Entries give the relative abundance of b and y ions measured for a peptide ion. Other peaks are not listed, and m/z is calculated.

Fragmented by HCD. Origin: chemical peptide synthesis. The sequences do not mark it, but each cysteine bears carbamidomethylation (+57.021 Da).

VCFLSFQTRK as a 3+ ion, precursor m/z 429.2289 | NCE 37
147.113  77 (y1); 260.106  188 (b2); 303.214  43 (y2); 340.198  52 (y5 2+); 383.714  79 (y6 2+)
407.175  56 (b3); 440.256  56 (y7 2+); 513.790  9 (y8 2+); 532.320  311 (y4); 679.389  274 (y5)
766.421  1000 (y6); 879.505  433 (y7); 1026.573  62 (y8)

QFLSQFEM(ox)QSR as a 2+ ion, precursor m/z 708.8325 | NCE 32
175.119  192 (y1); 262.151  249 (y2); 276.134  709 (b2); 389.218  526 (b3); 390.210  242 (y3)
407.182  32 (y6 2+); 471.211  24 (y7 2+); 476.250  77 (b4); 514.727  65 (y8 2+); 537.245  339 (y4)
571.269  17 (y9 2+); 604.309  12 (b5); 644.803  10 (y10 2+); 666.288  568 (y5); 751.377  12 (b6)
813.356  941 (y6); 880.420  15 (b7); 941.415  384 (y7); 1028.447  1000 (y8); 1141.531  573 (y9)
1288.599  55 (y10)

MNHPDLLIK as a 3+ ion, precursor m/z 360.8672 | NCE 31
147.113  1000 (y1); 187.144  15 (y3 2+); 260.197  565 (y2); 298.118  31 (b5 2+); 349.726  149 (y6 2+)
373.281  192 (y3); 383.150  245 (b3); 418.255  117 (y7 2+); 475.277  36 (y8 2+); 486.365  246 (y4)
595.229  138 (b5); 601.392  202 (y5); 698.445  675 (y6); 708.313  136 (b6); 821.397  15 (b7)

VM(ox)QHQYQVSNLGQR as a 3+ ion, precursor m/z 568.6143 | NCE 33
175.119  136 (y1); 237.145  12 (y4 2+); 247.111  100 (b2); 256.618  6 (b4 2+); 294.167  6 (y5 2+)
303.178  47 (y2); 320.647  121 (b5 2+); 337.683  10 (y6 2+); 360.199  478 (y3); 375.170  25 (b3)
387.217  4 (y7 2+); 402.179  157 (b6 2+); 451.246  4 (y8 2+); 466.208  320 (b7 2+); 473.283  281 (y4)
512.229  102 (b4); 515.742  41 (b8 2+); 559.258  24 (b9 2+); 587.326  427 (y5); 616.280  9 (b10 2+)
640.287  178 (b5); 665.337  36 (y11 2+); 672.822  13 (b11 2+); 674.358  1000 (y6); 729.366  7 (y12 2+)
773.426  427 (y7); 802.884  43 (y13 2+); 803.350  225 (b6); 901.485  76 (y8); 931.409  178 (b7)
1030.477  29 (b8); 1064.548  43 (y9); 1117.510  5 (b9); 1192.607  23 (y10); 1231.552  7 (b10)
1329.666  5 (y11)

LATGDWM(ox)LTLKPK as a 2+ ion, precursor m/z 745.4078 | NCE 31
147.113  123 (y1); 185.128  405 (b2); 244.166  1000 (y2); 286.176  86 (b3); 372.261  315 (y3)
458.225  78 (b5); 485.345  100 (y4); 516.799  107 (y8 2+); 574.313  64 (y9 2+); 586.392  225 (y5)
602.823  160 (y10 2+); 653.347  673 (y11 2+); 672.355  14 (b12 2+); 688.866  247 (y12 2+); 699.476  203 (y6)
791.339  58 (b7); 846.512  167 (y7); 904.423  47 (b8); 1005.471  48 (b9); 1032.591  167 (y8)
1147.618  70 (y9); 1204.639  170 (y10); 1246.650  14 (b11); 1305.687  179 (y11); 1376.724  46 (y12)